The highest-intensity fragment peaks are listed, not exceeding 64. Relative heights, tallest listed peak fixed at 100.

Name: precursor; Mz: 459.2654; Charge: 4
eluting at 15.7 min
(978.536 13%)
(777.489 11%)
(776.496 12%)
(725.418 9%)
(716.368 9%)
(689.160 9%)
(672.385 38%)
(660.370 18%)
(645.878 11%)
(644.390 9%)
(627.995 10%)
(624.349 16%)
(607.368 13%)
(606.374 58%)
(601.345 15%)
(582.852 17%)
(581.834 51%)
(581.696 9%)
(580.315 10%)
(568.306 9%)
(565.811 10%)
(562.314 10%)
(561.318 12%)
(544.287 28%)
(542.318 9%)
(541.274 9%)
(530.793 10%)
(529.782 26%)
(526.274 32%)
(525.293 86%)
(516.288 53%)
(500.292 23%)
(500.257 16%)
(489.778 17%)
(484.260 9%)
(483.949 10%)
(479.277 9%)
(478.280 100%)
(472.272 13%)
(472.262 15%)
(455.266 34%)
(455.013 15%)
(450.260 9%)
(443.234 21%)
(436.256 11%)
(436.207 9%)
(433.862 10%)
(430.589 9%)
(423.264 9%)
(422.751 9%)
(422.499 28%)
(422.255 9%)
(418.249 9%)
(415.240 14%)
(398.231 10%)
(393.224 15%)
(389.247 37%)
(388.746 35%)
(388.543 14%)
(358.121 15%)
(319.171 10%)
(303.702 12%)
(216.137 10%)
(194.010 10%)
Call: RTQGTKIASDGLKGRVF - 0.99
PTMs: none
Chemical formula: C79H136N26O24
Calculated monoisotopic mass: 1833.0221 Da
Error: +5.7 ppm
Matched intensity: 51%
Bonds covered: 9 of 16
Protein: Small ribosomal subunit protein eS1 (Rps3a, P97351)
Neutral mass: 1833.032 Da
Residues the ladder does not order: R1-G4, G11-L12, G14-F17
Assigned peaks:
478.280	y4
606.374	y5 +K
388.746	y7++ +GL
978.536	y9 +SD
489.778	y9++
525.293	y10++ +A
581.834	y11++ +I
645.878	y12++ +K
443.234	b4
544.287	b5 +T
672.385	b6 +K
472.272	b9++ +IAS
529.782	b10++ +D
516.288	y10-H2O++
526.274	b5-H2O
415.240	a4
644.390	a6
455.013	parent-NH3++++

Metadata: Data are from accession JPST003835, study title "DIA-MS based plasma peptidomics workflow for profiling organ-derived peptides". Organism: Mus musculus. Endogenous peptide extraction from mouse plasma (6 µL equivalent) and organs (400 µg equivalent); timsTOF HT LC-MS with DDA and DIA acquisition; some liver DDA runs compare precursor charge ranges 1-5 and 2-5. The sample: material: liver; extract: endogenous peptide extract. These peptides were analyzed without prior protease digestion. Acquisition was done on timsTOF HT.